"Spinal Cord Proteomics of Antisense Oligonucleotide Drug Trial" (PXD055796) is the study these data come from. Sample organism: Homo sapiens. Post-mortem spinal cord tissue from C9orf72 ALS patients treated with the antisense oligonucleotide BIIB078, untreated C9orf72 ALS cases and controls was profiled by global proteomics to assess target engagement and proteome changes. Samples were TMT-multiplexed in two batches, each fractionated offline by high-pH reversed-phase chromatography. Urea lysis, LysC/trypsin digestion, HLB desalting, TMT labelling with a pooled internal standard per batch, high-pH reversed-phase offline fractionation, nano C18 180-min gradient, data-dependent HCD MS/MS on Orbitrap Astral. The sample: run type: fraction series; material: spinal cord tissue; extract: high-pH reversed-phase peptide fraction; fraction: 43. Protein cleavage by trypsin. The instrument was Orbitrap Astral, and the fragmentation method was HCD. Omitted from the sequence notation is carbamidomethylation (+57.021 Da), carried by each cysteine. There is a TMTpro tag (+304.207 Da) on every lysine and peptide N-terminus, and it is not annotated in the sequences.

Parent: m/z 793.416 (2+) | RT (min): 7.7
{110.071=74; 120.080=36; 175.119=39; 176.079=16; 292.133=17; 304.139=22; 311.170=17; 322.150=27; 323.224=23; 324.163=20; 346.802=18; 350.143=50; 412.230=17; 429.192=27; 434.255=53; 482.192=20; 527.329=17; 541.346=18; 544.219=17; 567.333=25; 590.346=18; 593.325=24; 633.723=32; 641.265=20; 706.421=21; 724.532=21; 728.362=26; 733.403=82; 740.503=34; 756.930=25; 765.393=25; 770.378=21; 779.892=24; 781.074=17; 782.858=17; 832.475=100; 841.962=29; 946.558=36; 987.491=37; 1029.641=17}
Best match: EVEAVIPDHCI
Certainty: 0.99
PTMs: only the fixed ones | Formula: C63[13C]7H113N15[15N]2O22S | Share of listed intensity explained: 31% | Bond coverage: 6 of 10 | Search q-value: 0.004 | Protein match: Trifunctional enzyme subunit alpha, mitochondrial (HADHA, P40939) | Protein positions: 461-471 | Taxon: Homo sapiens | Peptide ends: one end was not made by the enzyme
Explained peaks: y2+ (292.133) | y3+ (429.192) | y4+ (544.219) | b1+ (434.255) | b4+ (733.403) | b5+ (832.475) | imm. H (110.071)